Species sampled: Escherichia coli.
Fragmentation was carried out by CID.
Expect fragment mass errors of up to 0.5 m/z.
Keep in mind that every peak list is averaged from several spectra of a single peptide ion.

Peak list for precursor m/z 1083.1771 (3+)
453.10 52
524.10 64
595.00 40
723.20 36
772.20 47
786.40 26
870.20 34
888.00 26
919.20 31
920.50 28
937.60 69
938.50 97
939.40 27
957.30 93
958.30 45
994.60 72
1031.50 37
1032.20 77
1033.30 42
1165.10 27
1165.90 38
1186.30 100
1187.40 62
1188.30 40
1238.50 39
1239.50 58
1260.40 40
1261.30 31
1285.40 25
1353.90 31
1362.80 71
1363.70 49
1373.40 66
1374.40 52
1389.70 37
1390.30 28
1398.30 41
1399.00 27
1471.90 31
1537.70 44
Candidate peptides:
  LLDSEDVFIDLLTDSGTGAVTQSM[Oxidation]QAAM[Oxidation]MR 50%
  LLDSEDVFIDLLTDSGTGAVTQSM[Oxidation]QAAMM[Oxidation]R 40%
The doubt is over which residue is modified.
From protein: Tryptophanase (tnaA, P0A853)
Taxon: Escherichia coli
Annotated peaks, taking the likeliest candidate: 453.10 is y3, 524.10 is y4, 595.00 is y5, 723.20 is y6, 870.20 is y7, 957.30 is y8, 1186.30 is y10, 1285.40 is y11, 786.40 is y15++, 994.60 is y19++, 1165.10 is y22++, 1238.50 is y23++, 772.20 is b7, 919.20 is b8, 1032.20 is b9, 1260.40 is b11, 1373.40 is b12, 1031.50 is b20++, 1362.80 is b26++, 1398.30 is b27++, 1471.90 is b28++, 1537.70 is b29++, 937.60 is y18++ or b18-H2O++, 958.30 is y8 iso1, 1033.30 is b9 iso1, 1187.40 is y10 iso1, 1261.30 is b11 iso1, 1374.40 is b12 iso1